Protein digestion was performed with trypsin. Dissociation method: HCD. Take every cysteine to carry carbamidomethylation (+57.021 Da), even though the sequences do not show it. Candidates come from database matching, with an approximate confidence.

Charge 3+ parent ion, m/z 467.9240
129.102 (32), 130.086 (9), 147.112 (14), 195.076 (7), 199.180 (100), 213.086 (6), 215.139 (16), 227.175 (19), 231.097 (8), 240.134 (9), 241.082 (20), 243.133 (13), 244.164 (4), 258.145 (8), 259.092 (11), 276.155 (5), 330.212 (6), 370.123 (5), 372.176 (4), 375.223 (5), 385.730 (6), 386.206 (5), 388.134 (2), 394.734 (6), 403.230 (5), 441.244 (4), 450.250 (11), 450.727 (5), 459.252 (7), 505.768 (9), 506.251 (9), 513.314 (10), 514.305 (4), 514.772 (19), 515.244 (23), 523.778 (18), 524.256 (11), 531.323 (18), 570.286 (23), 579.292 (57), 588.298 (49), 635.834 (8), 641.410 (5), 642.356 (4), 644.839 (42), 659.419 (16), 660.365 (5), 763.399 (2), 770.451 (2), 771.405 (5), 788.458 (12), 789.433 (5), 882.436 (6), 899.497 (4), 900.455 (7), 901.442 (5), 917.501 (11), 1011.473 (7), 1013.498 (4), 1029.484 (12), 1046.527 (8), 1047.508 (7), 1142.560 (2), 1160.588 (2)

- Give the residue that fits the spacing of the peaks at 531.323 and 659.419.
  The distance between the peaks is 128.096, which fits the residue mass of lysine (K), 128.095.

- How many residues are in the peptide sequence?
  11 residues long.

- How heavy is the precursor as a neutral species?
  (m/z − 1.00728) × 3 = 1400.750 Da.

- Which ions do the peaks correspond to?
  y1 147.11; y2 276.16; y3 375.22; y4 531.32; y5 659.42; y5 2+ 330.21; y6 788.46; y6 2+ 394.73; y7 917.50; y7 2+ 459.25; y8 2+ 523.78; y9 2+ 588.30; y10 2+ 644.84; b2 227.18; y1-H2O 129.10; y1-NH3 130.09; y2-H2O 258.15; y4-H2O 513.31; y6-H2O 770.45; y6-H2O 2+ 385.73; y7-H2O 899.50; y7-H2O 2+ 450.25; y8-H2O 2+ 514.77; y9-H2O 2+ 579.29; y10-H2O 2+ 635.83; a2 199.18; int LE-CO 215.14; int EE-CO 231.10; int EE-H2O 241.08; int LE 243.13; int EE 259.09; int EEE-H2O 370.12; int LEE 372.18; int EEE 388.13

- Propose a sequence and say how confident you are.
  LLEEEEKRVQ[+0.9840]K
Match probability: 0.99

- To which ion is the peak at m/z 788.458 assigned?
  The signal at m/z 788.458 corresponds to y6, namely the last 6 residues (EKRVQK), charge 1+.